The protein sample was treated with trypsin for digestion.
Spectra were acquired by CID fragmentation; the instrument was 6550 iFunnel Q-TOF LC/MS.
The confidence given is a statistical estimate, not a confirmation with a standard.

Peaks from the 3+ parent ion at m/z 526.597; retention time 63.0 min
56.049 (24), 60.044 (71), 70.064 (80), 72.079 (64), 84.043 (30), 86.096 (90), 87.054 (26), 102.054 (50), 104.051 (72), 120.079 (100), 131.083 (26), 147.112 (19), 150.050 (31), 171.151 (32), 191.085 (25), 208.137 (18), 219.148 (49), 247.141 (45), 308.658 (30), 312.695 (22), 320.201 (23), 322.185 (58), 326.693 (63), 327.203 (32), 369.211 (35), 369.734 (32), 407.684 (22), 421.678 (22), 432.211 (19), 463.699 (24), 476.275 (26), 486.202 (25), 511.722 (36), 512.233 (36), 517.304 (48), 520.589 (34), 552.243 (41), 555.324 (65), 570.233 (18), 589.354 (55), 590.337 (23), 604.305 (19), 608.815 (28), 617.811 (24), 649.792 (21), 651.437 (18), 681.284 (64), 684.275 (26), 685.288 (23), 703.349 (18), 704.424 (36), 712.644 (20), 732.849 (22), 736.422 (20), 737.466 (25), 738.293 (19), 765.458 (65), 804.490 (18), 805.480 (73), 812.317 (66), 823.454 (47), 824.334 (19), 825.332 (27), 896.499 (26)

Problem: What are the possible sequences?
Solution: {"LDDPENASFLESIK": 0.98}

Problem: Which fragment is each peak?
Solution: 60.044 (immonium S), 70.064 (immonium P), 84.043 (immonium E-H2O), 86.096 (immonium L/I), 87.054 (immonium N), 102.054 (immonium E), 120.079 (immonium F), 147.112 (y1), 476.275 (y4), 520.589 (parent-H2O+++), 570.233 (b5), 589.354 (y5), 608.815 (y11-H2O++), 617.811 (y11++), 684.275 (b6), 732.849 (y13++), 736.422 (y6), 738.293 (b7-NH3), 823.454 (y7), 824.334 (b8-H2O), 825.332 (b8-NH3)

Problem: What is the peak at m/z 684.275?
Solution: Peak m/z 684.275 -> b6: the first 6 residues (LDDPEN), charge 1+.

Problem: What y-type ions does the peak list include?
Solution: y1, y4, y5, y6, y7, y11 and y13.

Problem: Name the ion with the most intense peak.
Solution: The peak at m/z 120.079 is immonium F: the immonium ion of phenylalanine.